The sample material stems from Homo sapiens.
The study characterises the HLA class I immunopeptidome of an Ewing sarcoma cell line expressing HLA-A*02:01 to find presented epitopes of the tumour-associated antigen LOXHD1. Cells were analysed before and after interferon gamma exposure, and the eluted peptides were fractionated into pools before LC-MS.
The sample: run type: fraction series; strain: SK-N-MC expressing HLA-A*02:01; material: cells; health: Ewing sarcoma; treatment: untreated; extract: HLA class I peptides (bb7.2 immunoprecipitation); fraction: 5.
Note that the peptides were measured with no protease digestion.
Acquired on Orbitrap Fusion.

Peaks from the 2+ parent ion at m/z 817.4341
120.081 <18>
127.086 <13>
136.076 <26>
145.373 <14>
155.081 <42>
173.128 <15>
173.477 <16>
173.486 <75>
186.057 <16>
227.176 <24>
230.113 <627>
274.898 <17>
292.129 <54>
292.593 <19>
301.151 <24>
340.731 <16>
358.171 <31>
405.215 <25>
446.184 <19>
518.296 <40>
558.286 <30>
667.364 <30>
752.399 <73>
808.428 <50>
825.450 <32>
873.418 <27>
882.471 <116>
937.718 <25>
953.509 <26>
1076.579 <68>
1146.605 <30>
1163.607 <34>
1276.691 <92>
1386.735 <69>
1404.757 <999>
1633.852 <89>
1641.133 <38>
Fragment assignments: 127.086 internal-GP-CO; 136.076 imm Y; 155.081 internal-GP; 227.176 b2; 230.113 y3; 292.129 internal-YQ; 301.151 y4; 358.171 y5; 405.215 internal-LYQ; 518.296 b4; 558.286 y7; 752.399 b6; 808.428 precursor-H2O^2; 825.450 y10; 882.471 y11; 953.509 y12; 1076.579 b10; 1146.605 b11-NH3; 1163.607 b11; 1276.691 b12; 1386.735 b14-H2O; 1404.757 b14; 1633.852 precursor
Candidates:
- ILYQYAGPGLSLGAPGG (very high)
PTMs: none
Molecular formula: C76H116N18O22
Monoisotopic mass: 1632.8512 Da
From protein: Heparan-sulfate 6-O-sulfotransferase 1 (HS6ST1, O60243)
Protein positions: 31-47
Precursor neutral mass: 1632.854 Da
Order not fixed by the main ion series: Y3-Q4, P8-L10, P15-G17